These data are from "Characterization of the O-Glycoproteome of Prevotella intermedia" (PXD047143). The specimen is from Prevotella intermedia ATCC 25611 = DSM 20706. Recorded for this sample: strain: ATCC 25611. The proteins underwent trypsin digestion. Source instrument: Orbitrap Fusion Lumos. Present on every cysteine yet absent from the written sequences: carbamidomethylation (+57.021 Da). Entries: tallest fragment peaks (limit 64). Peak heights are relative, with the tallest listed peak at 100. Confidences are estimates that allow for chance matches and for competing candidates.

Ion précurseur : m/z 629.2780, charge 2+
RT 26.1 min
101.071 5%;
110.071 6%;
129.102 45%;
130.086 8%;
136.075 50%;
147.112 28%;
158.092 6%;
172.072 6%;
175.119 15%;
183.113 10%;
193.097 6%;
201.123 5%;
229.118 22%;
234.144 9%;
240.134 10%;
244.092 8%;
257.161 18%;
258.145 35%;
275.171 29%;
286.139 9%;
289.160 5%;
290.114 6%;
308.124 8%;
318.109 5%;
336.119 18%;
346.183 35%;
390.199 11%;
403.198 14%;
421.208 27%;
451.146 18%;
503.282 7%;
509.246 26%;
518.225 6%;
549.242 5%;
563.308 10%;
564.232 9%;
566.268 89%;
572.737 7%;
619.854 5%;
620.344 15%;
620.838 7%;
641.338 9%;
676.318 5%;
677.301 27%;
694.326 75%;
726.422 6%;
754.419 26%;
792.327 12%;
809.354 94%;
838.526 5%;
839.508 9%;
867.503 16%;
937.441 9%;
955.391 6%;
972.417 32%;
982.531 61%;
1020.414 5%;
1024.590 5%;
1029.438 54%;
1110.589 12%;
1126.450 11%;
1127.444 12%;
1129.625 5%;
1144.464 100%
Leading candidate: LDGYDQGYGNR (prob. 99%)
Modified residues: none
Precursor mass error: -0.6 ppm
Share of listed intensity explained: 63%
Cleavages seen: 10 of 10
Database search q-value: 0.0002
Observed mass: 1256.541 Da
Termini: one end was not made by the enzyme
Interpreted peaks: [(101.071, "imm Q"), (136.075, "imm Y"), (158.092, "y1-NH3"), (172.072, "int GN"), (175.119, "y1"), (201.123, "a2"), (229.118, "b2"), (244.092, "int DQ"), (258.145, "a3"), (286.139, "b3"), (289.160, "y2"), (336.119, "int DGY"), (346.183, "y3"), (451.146, "int DGYD"), (509.246, "y4"), (549.242, "y5-NH3"), (564.232, "b5"), (566.268, "y5"), (572.737, "y10++"), (677.301, "y6-NH3"), (694.326, "y6"), (792.327, "y7-NH3"), (809.354, "y7"), (955.391, "y8-NH3"), (972.417, "y8"), (1029.438, "y9"), (1126.450, "y10-H2O"), (1127.444, "y10-NH3"), (1144.464, "y10")]